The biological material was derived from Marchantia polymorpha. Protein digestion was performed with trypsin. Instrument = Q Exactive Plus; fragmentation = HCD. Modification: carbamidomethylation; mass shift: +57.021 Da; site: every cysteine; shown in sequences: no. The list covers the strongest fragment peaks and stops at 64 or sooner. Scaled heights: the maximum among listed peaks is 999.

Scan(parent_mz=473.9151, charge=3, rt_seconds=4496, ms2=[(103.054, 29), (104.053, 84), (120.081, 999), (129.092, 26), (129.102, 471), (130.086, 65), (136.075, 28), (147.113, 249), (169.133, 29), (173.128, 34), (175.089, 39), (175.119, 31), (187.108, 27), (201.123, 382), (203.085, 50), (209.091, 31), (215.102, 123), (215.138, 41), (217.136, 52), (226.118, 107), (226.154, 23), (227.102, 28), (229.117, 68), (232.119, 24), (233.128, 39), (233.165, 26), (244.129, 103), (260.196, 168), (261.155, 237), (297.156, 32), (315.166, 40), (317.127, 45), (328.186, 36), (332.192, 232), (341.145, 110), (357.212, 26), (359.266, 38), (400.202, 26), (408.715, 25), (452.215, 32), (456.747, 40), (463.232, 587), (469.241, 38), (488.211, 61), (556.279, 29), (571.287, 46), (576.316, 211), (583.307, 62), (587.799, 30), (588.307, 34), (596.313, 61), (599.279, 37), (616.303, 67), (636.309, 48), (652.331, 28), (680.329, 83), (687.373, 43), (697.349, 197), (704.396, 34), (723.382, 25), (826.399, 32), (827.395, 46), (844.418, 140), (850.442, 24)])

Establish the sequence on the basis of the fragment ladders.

Precursor at m/z 473.9151 and 3+, hence neutral mass 1418.723 Da.

With water plus a proton (19.018) as the starting point, the y ladder from the C-terminus reads:
y1 147.113: +128.095 = K
y2 261.155: +114.042 = N
y3 332.192: +71.037 = A
y4 463.232: +131.040 = M
y5 576.316: +113.084 = L/I
y6 723.382: +147.066 = F
From the final y ion to the full peptide (MH+): 696.35 = unidentified residues

Reading from the N-terminal end, the b series starts at a proton (1.007):
b2 229.117: +228.110 = a gap that fits D + L/I, or E + V, or M + P (order open)
b3 357.212: +128.095 = K
b5 583.307: +226.095 = a gap that fits E + P (order open)
b6 697.349: +114.042 = N
b7 844.418: +147.069 = F

That gives [228.110]K[226.095]NFLMANK; these steps do not settle the rest. L is written for L/I.

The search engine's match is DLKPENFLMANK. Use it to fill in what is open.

Gap 228.110 -> DL (228.111)
Gap 226.095 -> PE (226.095)
Calculated mass 1418.723 Da; observed 1418.723 Da.

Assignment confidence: confident
Matched peaks:
mz,ion
120.081,imm. F
463.232,y4
129.102,y1-H2O
201.123,a2
147.113,y1
261.155,y2
332.192,y3
576.316,y5
697.349,b6
844.418,b7
341.145,int PEN
244.129,y2-NH3
104.053,imm. M
680.329,b6-NH3
229.117,b2
130.086,y1-NH3
583.307,b5
596.313,y10(2+)
488.211,int PENF
203.085,int MA
827.395,b7-NH3
571.287,b10-H2O(2+)
317.127,int MAN
315.166,y3-NH3
175.089,int MA-CO
469.241,int KPEN
826.399,b7-H2O
209.091,int PE-H2O
587.799,y10-NH3(2+)
227.102,int PE
357.212,b3
723.382,y6
232.119,y4(2+)
226.154,int KP